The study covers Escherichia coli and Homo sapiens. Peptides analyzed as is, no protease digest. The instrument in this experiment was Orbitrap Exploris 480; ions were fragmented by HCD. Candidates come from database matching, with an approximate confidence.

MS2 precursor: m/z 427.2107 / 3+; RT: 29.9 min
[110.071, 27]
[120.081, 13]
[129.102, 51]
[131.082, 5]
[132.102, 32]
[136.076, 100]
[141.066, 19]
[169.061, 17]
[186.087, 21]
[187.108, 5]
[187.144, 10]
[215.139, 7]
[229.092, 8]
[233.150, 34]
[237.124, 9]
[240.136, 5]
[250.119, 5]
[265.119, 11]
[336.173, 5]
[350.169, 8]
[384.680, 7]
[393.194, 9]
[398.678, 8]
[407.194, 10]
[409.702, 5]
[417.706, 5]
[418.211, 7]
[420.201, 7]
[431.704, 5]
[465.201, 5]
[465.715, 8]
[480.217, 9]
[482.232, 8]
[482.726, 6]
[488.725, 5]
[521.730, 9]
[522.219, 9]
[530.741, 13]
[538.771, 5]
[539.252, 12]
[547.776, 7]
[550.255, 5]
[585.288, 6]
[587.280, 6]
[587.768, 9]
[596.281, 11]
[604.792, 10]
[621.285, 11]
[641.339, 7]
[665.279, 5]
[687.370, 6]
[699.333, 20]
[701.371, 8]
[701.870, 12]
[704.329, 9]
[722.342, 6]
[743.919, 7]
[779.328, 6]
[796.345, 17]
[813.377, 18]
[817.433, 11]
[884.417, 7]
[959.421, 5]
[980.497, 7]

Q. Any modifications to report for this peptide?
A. No.

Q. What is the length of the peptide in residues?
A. The peptide is 11 residues long.

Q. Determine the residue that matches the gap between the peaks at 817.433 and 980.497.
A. The match is tyrosine (Y): gap 163.064, residue mass 163.063.

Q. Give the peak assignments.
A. 132.102 = y1+ +I; 233.150 = y2+ +T; 817.433 = y7+; 980.497 = y8+ +Y; 547.776 = y9++ +N; 604.792 = y10++ +N; 186.087 = b2+ +AN; 884.417 = b8+; 215.139 = y2-H2O+; 538.771 = y9-H2O++; 596.281 = y10-NH3++; 169.061 = b2-NH3+; 229.092 = internal-NN; 237.124 = internal-YT-CO; 265.119 = internal-YT; 110.071 = Imm-H; 136.076 = Imm-Y

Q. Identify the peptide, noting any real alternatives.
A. ANNYARGHYTI
P(correct): 99%

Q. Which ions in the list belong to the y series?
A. y1, y2, y7, y8, y9 and y10.

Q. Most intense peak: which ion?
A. m/z 136.076 is Imm-Y: the immonium ion of tyrosine.